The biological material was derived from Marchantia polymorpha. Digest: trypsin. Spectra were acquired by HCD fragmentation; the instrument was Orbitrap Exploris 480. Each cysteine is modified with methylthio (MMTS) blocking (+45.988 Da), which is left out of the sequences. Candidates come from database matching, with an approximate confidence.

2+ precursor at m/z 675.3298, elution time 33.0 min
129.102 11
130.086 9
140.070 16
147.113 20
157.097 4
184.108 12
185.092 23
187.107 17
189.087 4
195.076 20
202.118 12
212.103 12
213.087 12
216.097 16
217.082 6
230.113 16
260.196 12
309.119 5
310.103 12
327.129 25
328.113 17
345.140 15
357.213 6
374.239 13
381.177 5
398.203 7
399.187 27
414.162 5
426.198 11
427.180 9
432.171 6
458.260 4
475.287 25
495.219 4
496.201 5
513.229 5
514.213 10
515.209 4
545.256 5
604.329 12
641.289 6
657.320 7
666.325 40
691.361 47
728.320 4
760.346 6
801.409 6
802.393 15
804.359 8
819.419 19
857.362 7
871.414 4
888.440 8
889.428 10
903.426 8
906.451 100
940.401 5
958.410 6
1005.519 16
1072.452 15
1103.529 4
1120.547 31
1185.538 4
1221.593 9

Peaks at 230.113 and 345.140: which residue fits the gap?
The observed gap, 115.027, agrees with the residue mass of aspartate (D), 115.027.

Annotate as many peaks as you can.
147.113: y1 +K, 260.196: y2 +L, 374.239: y3 +N, 475.287: y4 +T, 604.329: y5 +E, 691.361: y6 +S, 819.419: y7 +Q, 906.451: y8 +S, 1005.519: y9 +V, 1120.547: y10 +D, 1221.593: y11 +T, 230.113: b2 +QT, 345.140: b3 +D, 129.102: y1-H2O, 130.086: y1-NH3, 357.213: y3-NH3, 458.260: y4-NH3, 801.409: y7-H2O, 802.393: y7-NH3, 888.440: y8-H2O, 889.428: y8-NH3, 1103.529: y10-NH3, 212.103: b2-H2O, 213.087: b2-NH3, 327.129: b3-H2O, 328.113: b3-NH3, 426.198: b4-H2O, 427.180: b4-NH3, 513.229: b5-H2O, 514.213: b5-NH3, 641.289: b6-H2O, 728.320: b7-H2O, 857.362: b8-H2O, 958.410: b9-H2O, 1072.452: b10-H2O, 1185.538: b11-H2O, 202.118: a2, 666.325: prec-H2O++, 187.107: int VS, 189.087: int TD-CO, 216.097: int SQ, 217.082: int TD, 432.171: int SQSE

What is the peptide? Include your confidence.
* QTDVSQSETNLK (confidence 0.99)